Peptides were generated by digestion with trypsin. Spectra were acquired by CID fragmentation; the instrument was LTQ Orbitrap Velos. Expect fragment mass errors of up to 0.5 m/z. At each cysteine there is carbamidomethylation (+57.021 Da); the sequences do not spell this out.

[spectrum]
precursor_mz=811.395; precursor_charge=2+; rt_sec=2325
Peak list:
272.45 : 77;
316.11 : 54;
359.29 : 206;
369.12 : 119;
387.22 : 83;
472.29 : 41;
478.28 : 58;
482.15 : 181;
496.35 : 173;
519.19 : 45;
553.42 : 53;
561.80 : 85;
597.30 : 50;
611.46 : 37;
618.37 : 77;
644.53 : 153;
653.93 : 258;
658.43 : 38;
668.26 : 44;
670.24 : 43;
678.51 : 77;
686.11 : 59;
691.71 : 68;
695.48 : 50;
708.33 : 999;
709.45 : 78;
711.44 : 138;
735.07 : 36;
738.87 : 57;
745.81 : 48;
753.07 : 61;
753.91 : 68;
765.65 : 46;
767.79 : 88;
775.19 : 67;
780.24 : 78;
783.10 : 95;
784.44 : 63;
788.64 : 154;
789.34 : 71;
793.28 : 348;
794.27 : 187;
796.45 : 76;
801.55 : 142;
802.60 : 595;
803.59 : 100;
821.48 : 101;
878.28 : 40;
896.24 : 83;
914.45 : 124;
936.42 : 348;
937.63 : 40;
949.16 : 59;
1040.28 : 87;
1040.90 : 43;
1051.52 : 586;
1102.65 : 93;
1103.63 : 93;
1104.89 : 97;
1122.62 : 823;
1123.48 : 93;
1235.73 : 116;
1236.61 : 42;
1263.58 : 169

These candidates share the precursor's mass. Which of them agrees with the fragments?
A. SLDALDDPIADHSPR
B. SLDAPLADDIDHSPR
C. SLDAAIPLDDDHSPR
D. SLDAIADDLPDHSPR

Answer: D

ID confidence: 0.99
Peak identities: [(359.29, "y3+"), (496.35, "y4+"), (611.46, "y5+"), (708.33, "y6+"), (821.48, "y7+"), (936.42, "y8+"), (1051.52, "y9+"), (1122.62, "y10+"), (561.80, "y10++"), (1235.73, "y11+"), (618.37, "y11++"), (653.93, "y12++"), (711.44, "y13++"), (767.79, "y14++"), (316.11, "b3+"), (387.22, "b4+"), (801.55, "b8+"), (914.45, "b9+"), (1263.58, "b12+"), (478.28, "y4-H2O+"), (369.12, "b4-H2O+"), (482.15, "b5-H2O+"), (553.42, "b6-H2O+"), (668.26, "b7-H2O+"), (472.29, "a5+"), (658.43, "a7+"), (802.60, "prec-H2O++"), (709.45, "y6+ iso1"), (1123.48, "y10+ iso1"), (1236.61, "y11+ iso1")]